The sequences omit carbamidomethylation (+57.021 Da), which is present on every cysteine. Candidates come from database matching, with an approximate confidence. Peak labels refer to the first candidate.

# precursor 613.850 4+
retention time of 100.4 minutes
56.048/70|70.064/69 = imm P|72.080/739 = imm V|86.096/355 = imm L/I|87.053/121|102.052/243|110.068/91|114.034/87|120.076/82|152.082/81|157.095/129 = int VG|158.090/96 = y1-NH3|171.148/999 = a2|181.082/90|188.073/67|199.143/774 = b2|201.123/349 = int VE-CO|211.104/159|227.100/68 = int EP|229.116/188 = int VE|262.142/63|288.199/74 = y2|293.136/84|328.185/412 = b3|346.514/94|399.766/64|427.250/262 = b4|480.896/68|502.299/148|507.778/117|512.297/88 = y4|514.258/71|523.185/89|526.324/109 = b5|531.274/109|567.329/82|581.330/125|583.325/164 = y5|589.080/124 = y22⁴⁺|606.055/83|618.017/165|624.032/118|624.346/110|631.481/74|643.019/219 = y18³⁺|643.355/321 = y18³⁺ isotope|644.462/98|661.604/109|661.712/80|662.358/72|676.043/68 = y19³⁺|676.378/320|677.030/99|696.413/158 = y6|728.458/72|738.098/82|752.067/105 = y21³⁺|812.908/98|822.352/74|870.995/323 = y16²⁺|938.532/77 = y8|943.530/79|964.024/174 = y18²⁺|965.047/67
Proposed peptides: {"VVEVVGEPAGVHK[Carbamyl]AVELIASHLR": "outside chance"}
Precursor neutral mass: 2451.371 Da

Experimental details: Species of origin: Morus alba. Sample details: material: suspension culture cells; extract: total protein, phenol extraction, tryptic digest. Enzyme used for proteolysis: trypsin. Which instrument and fragmentation? 6550 iFunnel Q-TOF LC/MS and CID.